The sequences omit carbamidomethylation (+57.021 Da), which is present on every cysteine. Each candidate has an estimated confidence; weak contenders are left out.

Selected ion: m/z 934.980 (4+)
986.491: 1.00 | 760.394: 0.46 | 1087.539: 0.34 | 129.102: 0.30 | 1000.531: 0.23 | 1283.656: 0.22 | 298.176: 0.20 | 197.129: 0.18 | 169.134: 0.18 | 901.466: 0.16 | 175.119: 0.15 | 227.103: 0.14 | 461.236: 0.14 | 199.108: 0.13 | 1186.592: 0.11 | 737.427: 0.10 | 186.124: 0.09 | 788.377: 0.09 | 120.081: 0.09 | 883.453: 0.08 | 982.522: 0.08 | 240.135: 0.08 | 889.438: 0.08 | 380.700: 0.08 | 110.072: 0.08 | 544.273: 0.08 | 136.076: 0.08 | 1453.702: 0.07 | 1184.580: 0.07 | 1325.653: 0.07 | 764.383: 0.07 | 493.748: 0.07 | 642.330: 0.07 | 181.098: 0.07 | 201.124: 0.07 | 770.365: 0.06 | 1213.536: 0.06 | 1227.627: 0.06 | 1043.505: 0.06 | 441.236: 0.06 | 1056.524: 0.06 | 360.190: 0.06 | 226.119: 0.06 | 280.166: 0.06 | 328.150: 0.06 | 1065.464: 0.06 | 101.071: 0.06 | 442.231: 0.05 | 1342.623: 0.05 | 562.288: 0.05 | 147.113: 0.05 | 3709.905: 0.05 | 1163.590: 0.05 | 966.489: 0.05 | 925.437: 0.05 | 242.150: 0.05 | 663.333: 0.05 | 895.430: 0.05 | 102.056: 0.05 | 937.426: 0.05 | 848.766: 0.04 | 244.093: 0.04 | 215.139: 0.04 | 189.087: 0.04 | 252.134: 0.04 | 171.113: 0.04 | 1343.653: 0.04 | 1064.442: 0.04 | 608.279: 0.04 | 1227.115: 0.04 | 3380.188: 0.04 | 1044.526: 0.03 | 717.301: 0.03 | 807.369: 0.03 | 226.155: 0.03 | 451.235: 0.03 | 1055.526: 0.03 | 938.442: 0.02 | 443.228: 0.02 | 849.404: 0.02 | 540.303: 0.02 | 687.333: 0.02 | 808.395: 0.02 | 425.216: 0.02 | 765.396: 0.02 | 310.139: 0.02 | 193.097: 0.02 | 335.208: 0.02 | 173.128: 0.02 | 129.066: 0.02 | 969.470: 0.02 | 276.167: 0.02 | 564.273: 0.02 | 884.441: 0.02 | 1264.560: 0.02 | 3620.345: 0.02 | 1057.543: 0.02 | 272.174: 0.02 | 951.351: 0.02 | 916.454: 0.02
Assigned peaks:
* 101.07 = Q immonium
* 102.06 = E immonium
* 169.13 = internal VP-CO
* 171.11 = internal TP-CO
* 173.13 = internal VT-CO
* 175.12 = y1+
* 181.10 = internal TP-H2O
* 186.12 = internal GK
* 189.09 = internal ST
* 197.13 = internal VP
* 199.11 = internal TP
* 201.12 = internal VT
* 215.14 = internal TL
* 226.12 = internal QP
* 226.16 = internal PK
* 227.10 = internal PE
* 244.09 = internal DQ
* 276.17 = y2+
* 280.17 = internal VPT-H2O
* 298.18 = internal VPT
* 310.14 = internal TPE-H2O
* 328.15 = internal TPE
* 360.19 = b4+
* 380.70 = y7++
* 441.24 = internal PETL
* 442.23 = b9-H2O++
* 443.23 = b5-H2O+
* 451.24 = b9++
* 461.24 = b5+
* 493.75 = y9++
* 540.30 = internal PETLV
* 544.27 = y10++
* 562.29 = y5+
* 642.33 = y12++
* 687.33 = b7+
* 760.39 = y7+
* 770.37 = b8-H2O+
* 788.38 = b8+
* 849.40 = y16-NH3++
* 883.45 = b9-H2O+
* 884.44 = b9-NH3+
* 889.44 = y8+
* 901.47 = b9+
* 969.47 = y9-NH3+
* 982.52 = b10-H2O+
* 986.49 = y9+
* 1000.53 = b10+
* 1087.54 = y10+
* 1227.12 = b24++
* 1283.66 = y12+
Candidates:
1. SSGKTPETLVPTAPKLEPSTSTDQPVTPEPTSQATR as its M+1 isotope: 90%
Formula: C159H263N43O60; Monoisotopic mass: 3734.8850 Da; Explained intensity: 68%; Bond coverage: 14 of 35; Taxon: Homo sapiens; Neutral mass: 3735.891 Da (M+1 peak); Stretches of unproven order: S1-K4, P6-E7, P11-Q24, P25-V26, P30-T31, S32-A34

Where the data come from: Taxon: Homo sapiens. Recorded for this sample: strain: primary human umbilical vein endothelial cells (HUVEC); material: cells; extract: nuclear protein fraction; treatment: untreated control; method: Q Exactive, data-dependent label-free. Enzyme used for proteolysis: trypsin. Note that fragmentation was by HCD.